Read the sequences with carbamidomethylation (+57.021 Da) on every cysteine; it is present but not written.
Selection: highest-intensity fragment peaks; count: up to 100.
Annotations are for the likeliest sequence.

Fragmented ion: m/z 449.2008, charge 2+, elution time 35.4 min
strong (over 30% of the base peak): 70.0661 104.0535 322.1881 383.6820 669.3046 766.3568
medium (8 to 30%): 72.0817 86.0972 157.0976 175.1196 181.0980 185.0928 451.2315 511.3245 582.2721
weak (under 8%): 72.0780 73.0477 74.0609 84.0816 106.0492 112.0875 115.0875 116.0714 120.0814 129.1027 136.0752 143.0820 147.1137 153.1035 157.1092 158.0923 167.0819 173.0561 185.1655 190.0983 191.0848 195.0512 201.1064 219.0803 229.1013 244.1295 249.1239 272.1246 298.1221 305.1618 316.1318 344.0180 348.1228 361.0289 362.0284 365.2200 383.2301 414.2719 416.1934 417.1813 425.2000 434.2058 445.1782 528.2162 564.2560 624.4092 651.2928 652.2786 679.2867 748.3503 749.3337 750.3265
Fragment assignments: 70.07 (P immonium), 104.05 (M immonium), 112.09 (R-NH3 immonium), 120.08 (F immonium), 157.10 (int. PS-CO), 157.11 (y1-H2O), 158.09 (y1-NH3), 167.08 (int. PS-H2O), 175.12 (y1), 185.09 (int. PS), 191.08 (int. SM-CO), 201.11 (a2), 219.08 (int. SM), 229.10 (b2), 298.12 (b3-H2O), 305.16 (y2-NH3), 316.13 (b3), 322.19 (y2), 348.12 (int. SME), 383.68 (y6++), 434.21 (y3-NH3), 445.18 (int. PSME), 451.23 (y3), 564.26 (y4-H2O), 582.27 (y4), 651.29 (y5-H2O), 652.28 (y5-NH3), 669.30 (y5), 748.35 (y6-H2O), 749.33 (y6-NH3), 766.36 (y6)
Candidate: MPSMEFR (prob. 99%)
Modified residues: none
Chemical formula: C38H60N10O11S2
Calculated monoisotopic mass: 896.3884 Da
Precursor error: -1.6 ppm
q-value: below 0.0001
Protein: DNA sliding clamp PCNA (FUG_LOCUS257833, A0A4E9DPA1)
Protein positions: 767-773
Observed mass: 896.387 Da

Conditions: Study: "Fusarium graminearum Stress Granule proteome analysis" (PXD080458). The sample under study is from Fusarium graminearum. Sample details: extract: stress granule-enriched fraction. The enzyme used for digestion was trypsin. Measured on Q Exactive.